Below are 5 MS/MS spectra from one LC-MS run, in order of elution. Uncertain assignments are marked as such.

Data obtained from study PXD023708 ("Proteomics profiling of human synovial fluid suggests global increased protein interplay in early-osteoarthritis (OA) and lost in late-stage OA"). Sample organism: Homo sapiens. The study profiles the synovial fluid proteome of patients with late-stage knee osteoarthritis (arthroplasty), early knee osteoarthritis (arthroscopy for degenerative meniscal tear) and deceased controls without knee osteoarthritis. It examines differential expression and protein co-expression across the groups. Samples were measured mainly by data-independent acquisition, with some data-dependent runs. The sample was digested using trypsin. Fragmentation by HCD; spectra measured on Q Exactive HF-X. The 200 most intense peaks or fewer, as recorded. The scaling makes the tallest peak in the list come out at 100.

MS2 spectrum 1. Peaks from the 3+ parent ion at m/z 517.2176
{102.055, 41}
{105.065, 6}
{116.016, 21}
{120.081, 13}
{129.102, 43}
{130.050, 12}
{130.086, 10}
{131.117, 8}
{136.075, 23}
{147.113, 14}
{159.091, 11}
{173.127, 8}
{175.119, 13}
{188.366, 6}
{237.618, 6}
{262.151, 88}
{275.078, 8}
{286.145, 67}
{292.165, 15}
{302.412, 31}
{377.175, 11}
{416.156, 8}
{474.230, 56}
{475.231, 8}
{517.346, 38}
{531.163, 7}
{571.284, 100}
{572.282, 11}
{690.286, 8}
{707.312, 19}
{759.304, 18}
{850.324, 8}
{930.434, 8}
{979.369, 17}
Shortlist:
1) KYWN[Ammonia-loss]DC[Carbamidomethyl]EPPDSR, 70%
2) another sequence or form, 30%
Ions assigned: 175.119 y1, 262.151 y2, 377.175 y3, 474.230 y4, 237.618 y4++, 571.284 y5, 286.145 y5++, 292.165 b2, 690.286 b5, 850.324 b6, 979.369 b7, 102.055 imm(E), 136.075 imm(Y), 159.091 imm(W), 475.231 y4 iso1, 572.282 y5 iso1

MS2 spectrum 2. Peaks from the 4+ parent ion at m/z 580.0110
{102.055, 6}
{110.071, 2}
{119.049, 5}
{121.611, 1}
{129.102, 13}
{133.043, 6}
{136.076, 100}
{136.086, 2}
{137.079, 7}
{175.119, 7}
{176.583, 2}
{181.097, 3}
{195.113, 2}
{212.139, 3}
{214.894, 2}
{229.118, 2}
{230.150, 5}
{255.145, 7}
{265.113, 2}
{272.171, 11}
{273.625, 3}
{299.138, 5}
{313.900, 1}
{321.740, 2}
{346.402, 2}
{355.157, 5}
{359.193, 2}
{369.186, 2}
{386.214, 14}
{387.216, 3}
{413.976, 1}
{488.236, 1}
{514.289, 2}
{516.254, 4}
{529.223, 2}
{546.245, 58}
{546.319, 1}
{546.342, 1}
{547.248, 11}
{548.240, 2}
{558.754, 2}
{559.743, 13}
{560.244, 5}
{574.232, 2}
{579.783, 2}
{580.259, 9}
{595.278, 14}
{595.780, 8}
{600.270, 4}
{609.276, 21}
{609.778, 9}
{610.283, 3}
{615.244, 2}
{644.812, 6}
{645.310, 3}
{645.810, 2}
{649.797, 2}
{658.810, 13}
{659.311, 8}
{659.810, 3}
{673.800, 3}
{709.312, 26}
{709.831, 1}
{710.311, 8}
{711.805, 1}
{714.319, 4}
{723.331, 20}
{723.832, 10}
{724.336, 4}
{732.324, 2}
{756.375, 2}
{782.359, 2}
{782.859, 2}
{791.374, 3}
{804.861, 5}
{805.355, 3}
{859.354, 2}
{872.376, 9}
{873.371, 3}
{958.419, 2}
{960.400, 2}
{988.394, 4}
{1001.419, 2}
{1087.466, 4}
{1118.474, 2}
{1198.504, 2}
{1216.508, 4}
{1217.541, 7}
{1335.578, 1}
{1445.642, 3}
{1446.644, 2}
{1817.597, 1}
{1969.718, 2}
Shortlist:
1) TKEEYGH[Carbamidomethyl]SEVVEYYC[Carbamidomethyl]NPR, 60%
2) TKEEYGHSE[Carbamidomethyl]VVEYYC[Carbamidomethyl]NPR, 10%
3) another sequence or form, 30%
Ions assigned (best match): 175.119 y1, 272.171 y2, 386.214 y3, 546.245 y4, 273.625 y4++, 709.312 y5, 355.157 y5++, 872.376 y6, 1001.419 y7, 230.150 b2, 359.193 b3, 488.236 b4, 1118.474 b9, 559.743 b9++, 1217.541 b10, 609.276 b10++, 658.810 b11++, 1445.642 b12, 723.331 b12++, 804.861 b13++, 255.145 y2-NH3, 369.186 y3-NH3, 529.223 y4-NH3, 265.113 y4-NH3++, 212.139 b2-H2O, 714.319 b12-H2O++, 229.118 int EV, 102.055 imm(E), 110.071 imm(H), 133.043 imm(C(cam)), 136.076 imm(Y), 137.079 imm(Y) iso1, 387.216 y3 iso1, 547.248 y4 iso1, 560.244 b9++ iso1, 609.778 b10++ iso1, 610.283 b10++ iso2, 659.311 b11++ iso1, 659.810 b11++ iso2, 710.311 y5 iso1, 723.832 b12++ iso1, 724.336 b12++ iso2, 873.371 y6 iso1, 1446.644 b12 iso1

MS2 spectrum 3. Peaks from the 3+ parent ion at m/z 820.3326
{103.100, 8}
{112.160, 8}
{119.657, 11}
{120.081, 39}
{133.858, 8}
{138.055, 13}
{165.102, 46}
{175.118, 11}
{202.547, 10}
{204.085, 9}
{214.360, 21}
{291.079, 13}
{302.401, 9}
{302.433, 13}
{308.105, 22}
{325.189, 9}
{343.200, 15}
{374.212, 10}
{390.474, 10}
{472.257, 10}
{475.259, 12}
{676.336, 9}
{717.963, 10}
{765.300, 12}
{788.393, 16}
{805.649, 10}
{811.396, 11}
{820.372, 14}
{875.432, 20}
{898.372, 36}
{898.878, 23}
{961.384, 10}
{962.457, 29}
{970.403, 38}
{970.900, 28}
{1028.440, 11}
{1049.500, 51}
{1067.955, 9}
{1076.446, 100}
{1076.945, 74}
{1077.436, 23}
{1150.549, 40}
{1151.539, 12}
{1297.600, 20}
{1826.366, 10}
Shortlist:
1) FC[Carbamidomethyl]PDGSPSEC[Carbamidomethyl]H[Carbamidomethyl]EHADC[Carbamidomethyl]VLER, 15%
2) FC[Carbamidomethyl]PDGSPSEC[Carbamidomethyl]HEH[Carbamidomethyl]ADC[Carbamidomethyl]VLER, 15%
3) another sequence or form, 70%
Ions assigned (best match): 175.118 y1, 676.336 y5, 898.372 y14++, 970.403 y16++, 1076.446 y18++, 717.963 y18+++, 308.105 b2, 961.384 y16-H2O++, 120.081 imm(F), 898.878 y14++ iso1, 970.900 y16++ iso1, 1076.945 y18++ iso1

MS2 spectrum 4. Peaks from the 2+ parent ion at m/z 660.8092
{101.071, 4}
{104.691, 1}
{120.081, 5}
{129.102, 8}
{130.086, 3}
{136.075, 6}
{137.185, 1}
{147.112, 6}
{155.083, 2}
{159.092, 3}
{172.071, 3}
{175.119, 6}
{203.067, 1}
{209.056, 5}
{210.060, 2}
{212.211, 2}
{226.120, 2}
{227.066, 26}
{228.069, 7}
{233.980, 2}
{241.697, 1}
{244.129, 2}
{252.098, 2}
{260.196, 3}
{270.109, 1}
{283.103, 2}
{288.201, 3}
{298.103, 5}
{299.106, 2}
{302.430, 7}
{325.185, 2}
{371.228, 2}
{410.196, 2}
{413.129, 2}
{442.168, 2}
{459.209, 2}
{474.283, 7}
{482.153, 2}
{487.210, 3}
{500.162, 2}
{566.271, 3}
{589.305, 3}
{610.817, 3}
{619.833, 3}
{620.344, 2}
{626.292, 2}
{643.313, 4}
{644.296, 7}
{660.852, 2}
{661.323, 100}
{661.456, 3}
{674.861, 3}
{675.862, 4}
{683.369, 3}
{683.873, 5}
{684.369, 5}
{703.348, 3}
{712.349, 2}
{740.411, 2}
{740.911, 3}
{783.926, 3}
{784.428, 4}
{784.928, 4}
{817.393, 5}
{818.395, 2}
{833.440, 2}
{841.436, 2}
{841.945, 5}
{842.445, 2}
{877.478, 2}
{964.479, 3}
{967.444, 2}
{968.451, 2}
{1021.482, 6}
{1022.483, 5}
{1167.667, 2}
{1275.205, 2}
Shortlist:
1) GNQGFNNN[Deamidated]WLR, 95%
Ions assigned: 175.119 y1, 288.201 y2, 474.283 y3, 589.305 y4, 703.348 y5, 817.393 y6, 964.479 y7, 1021.482 y8, 172.071 b2, 283.103 b3-NH3, 101.071 imm(Q), 120.081 imm(F), 159.092 imm(W), 818.395 y6 iso1, 1022.483 y8 iso1

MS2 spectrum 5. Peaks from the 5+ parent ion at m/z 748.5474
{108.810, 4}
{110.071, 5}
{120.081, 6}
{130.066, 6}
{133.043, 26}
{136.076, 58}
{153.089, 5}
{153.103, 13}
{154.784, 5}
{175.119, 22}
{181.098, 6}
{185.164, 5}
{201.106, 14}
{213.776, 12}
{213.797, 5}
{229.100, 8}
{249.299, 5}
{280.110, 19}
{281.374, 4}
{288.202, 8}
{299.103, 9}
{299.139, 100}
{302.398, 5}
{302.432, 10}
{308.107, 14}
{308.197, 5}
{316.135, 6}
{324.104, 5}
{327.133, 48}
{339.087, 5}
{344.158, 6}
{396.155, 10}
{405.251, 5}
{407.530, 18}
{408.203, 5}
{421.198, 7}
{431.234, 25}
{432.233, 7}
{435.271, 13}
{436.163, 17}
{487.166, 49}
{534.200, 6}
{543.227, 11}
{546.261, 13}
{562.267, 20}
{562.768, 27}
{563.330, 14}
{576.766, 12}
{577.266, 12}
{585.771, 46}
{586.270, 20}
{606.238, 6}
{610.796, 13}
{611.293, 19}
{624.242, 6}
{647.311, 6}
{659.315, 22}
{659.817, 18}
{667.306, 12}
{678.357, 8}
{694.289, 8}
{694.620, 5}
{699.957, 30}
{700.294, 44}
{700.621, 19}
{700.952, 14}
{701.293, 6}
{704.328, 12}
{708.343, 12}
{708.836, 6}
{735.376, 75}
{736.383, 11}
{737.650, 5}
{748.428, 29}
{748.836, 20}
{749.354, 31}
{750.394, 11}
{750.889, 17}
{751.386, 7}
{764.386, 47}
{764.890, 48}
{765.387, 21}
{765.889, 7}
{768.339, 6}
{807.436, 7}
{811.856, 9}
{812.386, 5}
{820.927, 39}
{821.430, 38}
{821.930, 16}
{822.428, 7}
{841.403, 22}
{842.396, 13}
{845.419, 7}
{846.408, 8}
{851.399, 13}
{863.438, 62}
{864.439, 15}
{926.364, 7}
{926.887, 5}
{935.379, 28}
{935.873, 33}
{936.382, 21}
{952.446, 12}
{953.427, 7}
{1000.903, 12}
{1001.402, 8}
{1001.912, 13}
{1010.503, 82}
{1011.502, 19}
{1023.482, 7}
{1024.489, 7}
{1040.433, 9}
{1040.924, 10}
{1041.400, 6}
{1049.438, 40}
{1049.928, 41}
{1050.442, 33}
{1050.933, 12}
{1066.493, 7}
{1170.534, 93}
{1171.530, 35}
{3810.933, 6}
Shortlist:
1) DHSHGPPLPQGPPPLLPMSC[Carbamidomethyl]SSC[Carbamidomethyl]QHATFGTN[Deamidated]GAQR selected as M+1, 90%
Ions assigned: 175.119 y1, 431.234 y4, 546.261 y5, 647.311 y6, 704.328 y7, 851.399 y8, 952.446 y9, 1023.482 y10, 768.339 y14++, 811.856 y15++, 935.379 y17++, 1000.903 y18++, 1049.438 y19++, 699.957 y19+++, 737.650 y20+++, 534.200 b5, 316.135 b6++, 841.403 b8, 421.198 b8++, 1066.493 b10, 562.267 b11++, 610.796 b12++, 407.530 b12+++, 659.315 b13++, 764.386 b15++, 820.927 b16++, 344.158 y7-NH3++, 926.364 y17-H2O++, 926.887 y17-NH3++, 1040.433 y19-H2O++, 308.197 int PPL, 405.251 int PPLP, 110.071 imm(H), 120.081 imm(F), 133.043 imm(C(cam)), 432.233 y4 iso1, 562.768 b11++ iso1, 611.293 b12++ iso1, 659.817 b13++ iso1, 700.294 y19+++ iso1, 764.890 b15++ iso1, 765.387 b15++ iso2, 765.889 b15++ iso3, 821.430 b16++ iso1, 821.930 b16++ iso2, 822.428 b16++ iso3, 935.873 y17++ iso1, 936.382 y17++ iso2, 1001.402 y18++ iso1, 1024.489 y10 iso1